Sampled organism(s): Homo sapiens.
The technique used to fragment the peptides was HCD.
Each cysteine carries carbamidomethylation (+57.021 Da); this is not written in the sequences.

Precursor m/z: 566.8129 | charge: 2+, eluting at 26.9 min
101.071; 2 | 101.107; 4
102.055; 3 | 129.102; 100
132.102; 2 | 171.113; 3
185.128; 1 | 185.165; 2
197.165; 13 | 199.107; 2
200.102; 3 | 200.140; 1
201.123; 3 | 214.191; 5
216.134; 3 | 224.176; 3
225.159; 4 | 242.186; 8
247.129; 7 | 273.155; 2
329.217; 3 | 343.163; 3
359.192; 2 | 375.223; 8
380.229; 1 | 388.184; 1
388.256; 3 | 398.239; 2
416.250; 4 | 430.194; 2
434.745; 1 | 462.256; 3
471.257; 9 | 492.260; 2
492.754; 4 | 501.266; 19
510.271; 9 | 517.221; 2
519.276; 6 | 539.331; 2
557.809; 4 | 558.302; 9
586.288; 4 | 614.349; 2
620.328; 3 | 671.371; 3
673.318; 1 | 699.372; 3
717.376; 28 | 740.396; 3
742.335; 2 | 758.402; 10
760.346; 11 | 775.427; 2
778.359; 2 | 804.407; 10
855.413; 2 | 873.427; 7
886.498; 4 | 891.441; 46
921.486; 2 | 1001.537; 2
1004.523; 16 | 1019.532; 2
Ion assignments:
m/z 132.102: y1 +L
m/z 247.129: y2 +D
m/z 375.223: y3 +K
m/z 462.256: y4 +S
m/z 519.276: y5 +G
m/z 620.328: y6 +T
m/z 717.376: y7 +P
m/z 359.192: y7^2+
m/z 804.407: y8 +S
m/z 891.441: y9 +S
m/z 1004.523: y10 +I
m/z 242.186: b2 +KI
m/z 329.217: b3 +S
m/z 416.250: b4 +S
m/z 614.349: b6 +PT
m/z 671.371: b7 +G
m/z 758.402: b8 +S
m/z 886.498: b9 +K
m/z 501.266: b10^2+ +D
m/z 699.372: y7-H2O
m/z 873.427: y9-H2O
m/z 224.176: b2-H2O
m/z 225.159: b2-NH3
m/z 398.239: b4-H2O
m/z 740.396: b8-H2O
m/z 434.745: b9-H2O^2+
m/z 492.260: b10-H2O^2+
m/z 492.754: b10-NH3^2+
m/z 101.107: a1
m/z 214.191: a2
m/z 388.256: a4
m/z 557.809: parent-H2O^2+
m/z 558.302: parent-NH3^2+
m/z 171.113: int PT-CO
m/z 199.107: int PT
m/z 201.123: int IS
m/z 216.134: int SK
m/z 273.155: int GSK
m/z 343.163: int SPTG
m/z 388.184: int GSKD
m/z 471.257: int PTGSK
Leading candidate: KISSPTGSKDL - confident, 99%
Mods: none | Formula: C48H85N13O18 | Theoretical neutral mass: 1131.6136 Da | Precursor error: -2.0 ppm | Share of listed intensity explained: 61% | From protein: Prohibitin-2 (PHB2, Q99623) | Protein positions: 89-99 | Taxon: Homo sapiens | Order not shown by the fragments: none